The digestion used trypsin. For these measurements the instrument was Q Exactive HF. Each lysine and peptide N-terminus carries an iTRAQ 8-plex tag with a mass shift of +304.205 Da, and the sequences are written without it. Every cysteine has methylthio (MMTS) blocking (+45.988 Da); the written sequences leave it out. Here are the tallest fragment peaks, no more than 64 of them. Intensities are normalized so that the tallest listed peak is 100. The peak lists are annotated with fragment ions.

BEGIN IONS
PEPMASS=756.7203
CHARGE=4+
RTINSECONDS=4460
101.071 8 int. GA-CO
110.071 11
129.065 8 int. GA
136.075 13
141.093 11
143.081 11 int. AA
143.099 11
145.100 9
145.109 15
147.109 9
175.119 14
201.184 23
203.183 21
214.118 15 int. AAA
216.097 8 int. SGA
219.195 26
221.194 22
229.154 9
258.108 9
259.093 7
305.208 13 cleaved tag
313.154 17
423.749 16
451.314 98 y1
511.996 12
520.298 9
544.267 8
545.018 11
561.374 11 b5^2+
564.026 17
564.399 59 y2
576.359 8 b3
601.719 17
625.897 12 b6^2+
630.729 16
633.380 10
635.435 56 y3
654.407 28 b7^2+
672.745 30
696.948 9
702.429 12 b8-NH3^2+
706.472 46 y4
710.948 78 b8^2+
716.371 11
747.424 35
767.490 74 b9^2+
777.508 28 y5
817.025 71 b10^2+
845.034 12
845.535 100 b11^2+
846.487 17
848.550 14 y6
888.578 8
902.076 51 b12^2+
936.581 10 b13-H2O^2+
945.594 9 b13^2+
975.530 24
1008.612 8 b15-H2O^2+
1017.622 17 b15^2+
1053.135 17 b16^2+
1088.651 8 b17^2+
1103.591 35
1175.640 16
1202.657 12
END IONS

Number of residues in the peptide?
Length: 23 residues.

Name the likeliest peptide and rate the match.
  SLALKEGLLVGISSGAAAAAAIK 0.99

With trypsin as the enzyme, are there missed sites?
Total missed: 1 (after K5).

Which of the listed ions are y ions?
y1, y2, y3, y4, y5 and y6.

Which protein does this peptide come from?
Cysteine synthase (CYS1, P38076), residues 261 to 283; the same sequence is also encoded elsewhere (other genes: 4).